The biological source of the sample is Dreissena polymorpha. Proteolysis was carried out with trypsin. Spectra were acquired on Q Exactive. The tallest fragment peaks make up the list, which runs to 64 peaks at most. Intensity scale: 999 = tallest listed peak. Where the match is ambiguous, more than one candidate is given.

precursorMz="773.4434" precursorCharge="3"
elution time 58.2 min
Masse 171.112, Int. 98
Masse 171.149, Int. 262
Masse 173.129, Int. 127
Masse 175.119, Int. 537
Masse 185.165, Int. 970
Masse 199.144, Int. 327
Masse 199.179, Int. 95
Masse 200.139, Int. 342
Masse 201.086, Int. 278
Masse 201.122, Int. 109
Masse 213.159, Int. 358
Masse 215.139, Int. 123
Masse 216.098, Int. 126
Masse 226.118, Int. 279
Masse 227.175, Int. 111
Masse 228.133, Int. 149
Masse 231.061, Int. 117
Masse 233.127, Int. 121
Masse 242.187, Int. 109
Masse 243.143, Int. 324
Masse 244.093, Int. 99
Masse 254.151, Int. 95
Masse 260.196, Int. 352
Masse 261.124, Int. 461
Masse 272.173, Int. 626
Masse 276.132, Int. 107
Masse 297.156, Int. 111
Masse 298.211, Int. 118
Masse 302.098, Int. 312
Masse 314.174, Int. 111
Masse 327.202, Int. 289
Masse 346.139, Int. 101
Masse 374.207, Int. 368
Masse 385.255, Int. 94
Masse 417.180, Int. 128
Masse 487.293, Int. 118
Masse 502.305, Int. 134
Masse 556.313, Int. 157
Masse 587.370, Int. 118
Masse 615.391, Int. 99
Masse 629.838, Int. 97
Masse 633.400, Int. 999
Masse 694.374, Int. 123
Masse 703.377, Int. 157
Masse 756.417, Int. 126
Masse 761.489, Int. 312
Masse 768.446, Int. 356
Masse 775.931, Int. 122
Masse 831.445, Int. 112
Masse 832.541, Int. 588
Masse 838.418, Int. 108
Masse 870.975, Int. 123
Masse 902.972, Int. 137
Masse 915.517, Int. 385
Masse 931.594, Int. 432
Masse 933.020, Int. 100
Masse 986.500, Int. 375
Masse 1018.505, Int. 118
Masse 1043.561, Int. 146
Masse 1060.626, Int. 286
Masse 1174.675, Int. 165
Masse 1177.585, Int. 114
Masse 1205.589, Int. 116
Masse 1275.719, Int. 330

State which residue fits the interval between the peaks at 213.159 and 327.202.
Measured gap 114.043 versus residue mass 114.043: a match to asparagine (N).

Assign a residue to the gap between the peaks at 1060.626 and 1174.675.
The gap is 114.049, which matches asparagine (N), residue mass 114.043.

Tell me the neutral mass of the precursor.
Computed: 2317.308 Da. Method: (m/z − 1.00728) × 3.

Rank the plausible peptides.
VLNKAELFQTNEVAKPYILK, 99%

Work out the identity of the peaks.
185.17 = a2+ | 213.16 = b2+ | 242.19 = y2-H2O+ | 260.20 = y2+ | 327.20 = b3+ | 374.21 = internal-PYI | 487.29 = internal-PYIL | 502.31 = internal-KPYI | 629.84 = b11++ | 633.40 = y5+ | 694.37 = b12++ | 761.49 = y6+ | 775.93 = y13++ | 832.54 = y7+ | 915.52 = b8+ | 931.59 = y8+ | 1060.63 = y9+ | 1174.68 = y10+ | 1275.72 = y11+

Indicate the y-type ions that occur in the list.
y2, y5, y6, y7, y8, y9, y10, y11 and y13.

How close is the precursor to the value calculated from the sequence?
The m/z should be 773.4421 in theory, so the error is +1.6 ppm.

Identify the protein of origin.
Beta-lactamase-related domain-containing protein (DPMN_097360, A0A9D4LB03), residues 220 to 239.